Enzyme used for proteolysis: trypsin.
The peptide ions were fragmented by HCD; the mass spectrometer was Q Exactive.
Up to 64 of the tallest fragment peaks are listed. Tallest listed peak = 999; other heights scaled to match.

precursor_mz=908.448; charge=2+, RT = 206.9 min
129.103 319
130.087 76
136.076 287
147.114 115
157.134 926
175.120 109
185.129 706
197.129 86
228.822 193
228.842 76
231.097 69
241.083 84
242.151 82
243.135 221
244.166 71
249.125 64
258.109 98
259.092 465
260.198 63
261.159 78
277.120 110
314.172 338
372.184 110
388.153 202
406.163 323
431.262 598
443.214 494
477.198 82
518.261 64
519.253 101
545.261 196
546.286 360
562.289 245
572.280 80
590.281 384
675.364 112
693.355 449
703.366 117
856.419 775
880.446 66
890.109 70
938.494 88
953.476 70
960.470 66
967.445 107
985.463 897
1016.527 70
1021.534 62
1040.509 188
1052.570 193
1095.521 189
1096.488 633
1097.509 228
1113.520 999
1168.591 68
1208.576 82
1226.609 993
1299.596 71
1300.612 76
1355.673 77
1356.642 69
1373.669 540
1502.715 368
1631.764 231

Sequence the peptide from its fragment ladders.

With a charge of 2+, the precursor at m/z 908.448 amounts to 1814.881 Da as a neutral molecule.

Series: y; read from: C-terminus; start: water plus a proton (19.018):
y1 147.114: +128.096 = K
y2 260.198: +113.084 = L/I
y4 431.262: +171.064 = a gap that fits G + N (order open)
y5 546.286: +115.024 = D
y6 693.355: +147.069 = F
y7 856.419: +163.064 = Y
y8 985.463: +129.044 = E
y9 1113.520: +128.057 = Q
y10 1226.609: +113.089 = L/I
y11 1373.669: +147.060 = F
y12 1502.715: +129.046 = tentatively E
y13 1631.764: +129.049 = E
Last y ion to MH+: 184.12 = a gap that fits A + L/I (order open)

b-ion ladder, read starting at the N-terminus, from a single proton (1.007):
b2 185.129: +184.122 = a gap that fits A + L/I (order open)
b3 314.172: +129.043 = E
b4 443.214: +129.042 = tentatively E
b5 590.281: +147.067 = F
b6 703.366: +113.085 = L/I
b8 960.470: +257.104 = a gap that fits A + W, or E + Q (order open)

Combined: <184.122>E<129.042>FLQEYFD<171.064>LK. These steps give only the mass of each gap. Each L may be isoleucine.

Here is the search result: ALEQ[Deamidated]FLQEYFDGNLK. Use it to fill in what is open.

184.122 = AL (calculated 184.121)
129.042 = Q[Deamidated] (calculated 129.043)
171.064 = GN (calculated 171.064)
Total: 1814.873 Da calculated, 1814.881 Da from the precursor.

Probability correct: 99%
Fragment assignments: 147.114 = y1, 260.198 = y2, 431.262 = y4, 546.286 = y5, 693.355 = y6, 856.419 = y7, 985.463 = y8, 1113.520 = y9, 1226.609 = y10, 1373.669 = y11, 1502.715 = y12, 1631.764 = y13, 185.129 = b2, 314.172 = b3, 443.214 = b4, 590.281 = b5, 703.366 = b6, 960.470 = b8, 129.103 = y1-H2O, 130.087 = y1-NH3, 967.445 = y8-H2O, 1095.521 = y9-H2O, 1096.488 = y9-NH3, 1355.673 = y11-H2O, 1356.642 = y11-NH3, 572.280 = b5-H2O, 157.134 = a2, 562.289 = a5, 231.097 = internal-EQ[Deamidated]-CO, 241.083 = internal-EQ[Deamidated]-H2O, 242.151 = internal-LQ, 243.135 = internal-LE, 249.125 = internal-Q[Deamidated]F-CO, 258.109 = internal-QE, 259.092 = internal-EQ[Deamidated], 261.159 = internal-FL, 277.120 = internal-Q[Deamidated]F, 388.153 = internal-EQ[Deamidated]F-H2O, 406.163 = internal-EQ[Deamidated]F, 518.261 = internal-Q[Deamidated]FLQ, 136.076 = Imm-Y